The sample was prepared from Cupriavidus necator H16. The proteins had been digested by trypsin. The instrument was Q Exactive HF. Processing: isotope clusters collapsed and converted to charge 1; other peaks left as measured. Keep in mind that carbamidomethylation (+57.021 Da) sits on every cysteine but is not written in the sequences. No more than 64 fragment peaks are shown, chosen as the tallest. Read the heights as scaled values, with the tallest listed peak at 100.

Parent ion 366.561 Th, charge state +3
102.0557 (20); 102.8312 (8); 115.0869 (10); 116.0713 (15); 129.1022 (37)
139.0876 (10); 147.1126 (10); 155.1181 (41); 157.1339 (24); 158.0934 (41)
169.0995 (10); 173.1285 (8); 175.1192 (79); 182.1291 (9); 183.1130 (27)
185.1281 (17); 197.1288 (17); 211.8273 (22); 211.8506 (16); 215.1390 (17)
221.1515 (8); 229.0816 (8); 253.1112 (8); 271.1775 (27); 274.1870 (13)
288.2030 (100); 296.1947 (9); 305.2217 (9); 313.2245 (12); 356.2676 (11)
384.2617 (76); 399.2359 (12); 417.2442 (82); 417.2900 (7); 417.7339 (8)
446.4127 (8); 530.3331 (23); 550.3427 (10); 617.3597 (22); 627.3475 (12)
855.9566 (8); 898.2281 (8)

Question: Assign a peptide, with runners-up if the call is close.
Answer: KAIAPSLELR
Est. probability: 99%

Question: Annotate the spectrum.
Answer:
ion	m/z
imm E	102.0557
internal-AI-CO	157.1339
y(1)-NH3	158.0934
y(1)	175.1192
b(2)-H2O	182.1291
b(2)-NH3	183.1130
internal-AI	185.1281
y(2)-NH3	271.1775
y(2)	288.2030
b(3)-NH3	296.1947
b(3)	313.2245
a(4)	356.2676
b(4)	384.2617
y(3)-H2O	399.2359
y(3)	417.2442
y(4)	530.3331
b(6)-H2O	550.3427
y(5)	617.3597

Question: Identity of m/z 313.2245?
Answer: m/z 313.2245 represents b(3), namely the first 3 residues (KAI), charge 1+.

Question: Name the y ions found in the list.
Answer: y1, y2, y3, y4 and y5.